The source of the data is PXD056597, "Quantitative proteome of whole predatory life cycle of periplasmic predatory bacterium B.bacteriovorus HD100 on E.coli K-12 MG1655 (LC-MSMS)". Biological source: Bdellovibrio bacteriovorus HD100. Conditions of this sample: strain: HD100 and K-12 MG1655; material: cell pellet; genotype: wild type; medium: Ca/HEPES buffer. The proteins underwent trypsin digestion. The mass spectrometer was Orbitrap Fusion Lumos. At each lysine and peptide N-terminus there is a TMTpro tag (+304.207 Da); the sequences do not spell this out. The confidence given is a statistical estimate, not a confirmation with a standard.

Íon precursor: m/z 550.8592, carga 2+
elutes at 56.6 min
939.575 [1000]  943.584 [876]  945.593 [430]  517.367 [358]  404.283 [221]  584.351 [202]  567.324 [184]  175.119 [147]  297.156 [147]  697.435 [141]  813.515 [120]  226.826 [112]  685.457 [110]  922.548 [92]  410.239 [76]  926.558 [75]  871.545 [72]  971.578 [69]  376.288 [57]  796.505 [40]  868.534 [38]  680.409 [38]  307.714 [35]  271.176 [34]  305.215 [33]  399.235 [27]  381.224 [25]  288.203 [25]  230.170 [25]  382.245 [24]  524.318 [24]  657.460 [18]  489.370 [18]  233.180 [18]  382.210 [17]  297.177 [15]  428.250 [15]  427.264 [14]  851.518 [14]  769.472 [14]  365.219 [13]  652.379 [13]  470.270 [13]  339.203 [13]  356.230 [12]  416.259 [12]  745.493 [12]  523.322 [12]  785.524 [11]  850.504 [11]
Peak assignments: 175.119 y1, 271.176 y2-17, 288.203 y2, 297.156 PAQ internal, 305.215 tag ion, 376.288 a1, 399.235 y3-17, 404.283 b1, 410.239 IPAQ internal, 416.259 y3, 470.270 y4-17, 489.370 a2, 517.367 b2, 567.324 y5-17, 584.351 y5, 657.460 a4, 680.409 y6-17, 685.457 b4, 697.435 y6, 785.524 a5, 813.515 b5
Possible sequences: {"VIPAQIR": "99%"}
Matched intensity: 39% | Protein match: Glycine dehydrogenase (decarboxylating) (gcvP, Q6MPZ6) | Residues: 43-49 | Protein's organism: Bdellovibrio bacteriovorus